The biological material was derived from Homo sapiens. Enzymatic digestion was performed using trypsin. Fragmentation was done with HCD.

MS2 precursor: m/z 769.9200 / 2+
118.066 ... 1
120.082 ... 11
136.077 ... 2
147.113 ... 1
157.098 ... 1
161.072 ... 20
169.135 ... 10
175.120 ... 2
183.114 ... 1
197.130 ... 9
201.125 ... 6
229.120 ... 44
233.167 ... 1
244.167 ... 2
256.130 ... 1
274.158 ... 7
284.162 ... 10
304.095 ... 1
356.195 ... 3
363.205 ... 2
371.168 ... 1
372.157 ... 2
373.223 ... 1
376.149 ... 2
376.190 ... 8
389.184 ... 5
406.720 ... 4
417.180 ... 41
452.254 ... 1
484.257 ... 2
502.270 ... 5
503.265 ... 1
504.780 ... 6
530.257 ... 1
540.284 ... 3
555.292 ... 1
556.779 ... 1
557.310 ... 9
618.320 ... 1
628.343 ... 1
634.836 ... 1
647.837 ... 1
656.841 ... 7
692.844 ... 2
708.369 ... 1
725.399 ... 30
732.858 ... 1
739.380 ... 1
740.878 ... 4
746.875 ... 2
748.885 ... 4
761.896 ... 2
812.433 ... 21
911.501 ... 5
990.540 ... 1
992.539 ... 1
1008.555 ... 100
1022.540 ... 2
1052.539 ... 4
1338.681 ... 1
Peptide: (+42.01)-IDFIPVSPAPSPTR - almost certain
Elemental formula: C71H111N17O21
Calculated mass: 1537.8140 Da
Error: +7.4 ppm
Intensity explained: 57%
Taxon: Homo sapiens
Measured neutral mass: 1537.825 Da
Stretches of unproven order: I1-I4, P10-S11, P12-T13
Annotation:
118.066 ... 1 <?>
120.082 ... 11 <imm. F>
136.077 ... 2 <?>
147.113 ... 1 <?>
157.098 ... 1 <?>
161.072 ... 20 <?>
169.135 ... 10 <internal PV-CO>
175.120 ... 2 <y1>
183.114 ... 1 <?>
197.130 ... 9 <internal PV>
201.125 ... 6 <?>
229.120 ... 44 <?>
233.167 ... 1 <?>
244.167 ... 2 <?>
256.130 ... 1 <internal SPA>
274.158 ... 7 <?>
284.162 ... 10 <internal PVS>
304.095 ... 1 <?>
356.195 ... 3 <y3-NH3>
363.205 ... 2 <y7 2+>
371.168 ... 1 <?>
372.157 ... 2 <?>
373.223 ... 1 <y3>
376.149 ... 2 <?>
376.190 ... 8 <internal DFI>
389.184 ... 5 <?>
406.720 ... 4 <y8 2+>
417.180 ... 41 <?>
452.254 ... 1 <internal PVSPA>
484.257 ... 2 <?>
502.270 ... 5 <?>
503.265 ... 1 <?>
504.780 ... 6 <y10 2+>
530.257 ... 1 <?>
540.284 ... 3 <y5-NH3>
555.292 ... 1 <?>
556.779 ... 1 <?>
557.310 ... 9 <y5>
618.320 ... 1 <?>
628.343 ... 1 <b5>
634.836 ... 1 <?>
647.837 ... 1 <?>
656.841 ... 7 <?>
692.844 ... 2 <?>
708.369 ... 1 <y7-NH3>
725.399 ... 30 <y7>
732.858 ... 1 <?>
739.380 ... 1 <?>
740.878 ... 4 <?>
746.875 ... 2 <?>
748.885 ... 4 <?>
761.896 ... 2 <?>
812.433 ... 21 <y8>
911.501 ... 5 <b8>
990.540 ... 1 <y10-H2O>
992.539 ... 1 <?>
1008.555 ... 100 <y10>
1022.540 ... 2 <?>
1052.539 ... 4 <?>
1338.681 ... 1 <?>